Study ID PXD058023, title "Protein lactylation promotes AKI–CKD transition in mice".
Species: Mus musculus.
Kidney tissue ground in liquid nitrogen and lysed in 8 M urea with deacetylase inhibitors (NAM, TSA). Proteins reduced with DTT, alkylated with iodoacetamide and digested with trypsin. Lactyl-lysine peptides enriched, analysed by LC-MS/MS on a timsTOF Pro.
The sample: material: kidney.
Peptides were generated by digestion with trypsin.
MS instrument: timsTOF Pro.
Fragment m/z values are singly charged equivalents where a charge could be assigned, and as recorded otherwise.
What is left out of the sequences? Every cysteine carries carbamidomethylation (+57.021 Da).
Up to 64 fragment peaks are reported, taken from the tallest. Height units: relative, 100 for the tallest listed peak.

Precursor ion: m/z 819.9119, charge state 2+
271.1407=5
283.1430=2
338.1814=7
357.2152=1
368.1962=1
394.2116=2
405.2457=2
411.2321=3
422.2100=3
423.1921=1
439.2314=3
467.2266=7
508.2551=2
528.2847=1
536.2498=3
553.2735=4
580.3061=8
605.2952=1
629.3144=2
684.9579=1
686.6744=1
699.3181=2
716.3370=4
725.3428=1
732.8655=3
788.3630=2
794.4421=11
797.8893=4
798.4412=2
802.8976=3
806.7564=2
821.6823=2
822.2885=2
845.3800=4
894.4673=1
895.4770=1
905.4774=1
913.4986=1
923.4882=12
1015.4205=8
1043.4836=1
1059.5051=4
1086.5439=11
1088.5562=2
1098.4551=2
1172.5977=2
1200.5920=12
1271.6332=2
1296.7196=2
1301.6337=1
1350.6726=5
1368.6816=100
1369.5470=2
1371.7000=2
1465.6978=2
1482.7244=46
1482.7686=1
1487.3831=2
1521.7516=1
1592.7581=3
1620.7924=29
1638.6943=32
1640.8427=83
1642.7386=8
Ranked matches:
1. GVNPANYEK[hydroxyisobutyryl]LEYR, probability 90%
Formula: C73H111N19O24; Calculated mass: 1637.8049 Da; Precursor mass error: +2.6 ppm; Intensity explained: 54%; Cleavages seen: 10 of 12; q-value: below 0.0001; Taxon: Mus musculus; Neutral mass: 1637.809 Da; Stretches of unproven order: G1-V2, Y12-R13
Marked peaks:
338.1814 y2
467.2266 y3
580.3061 y4
794.4421 y5
923.4882 y6
1086.5439 y7
1200.5920 y8
1271.6332 y9
1368.6816 y10
1482.7244 y11
271.1407 b3
368.1962 b4
439.2314 b5
553.2735 b6
716.3370 b7
845.3800 b8
1059.5051 b9
1172.5977 b10
1301.6337 b11
905.4774 y6-H2O
1350.6726 y10-H2O
1465.6978 y11-NH3
422.2100 b5-NH3
536.2498 b6-NH3
699.3181 b7-NH3
283.1430 NPA internal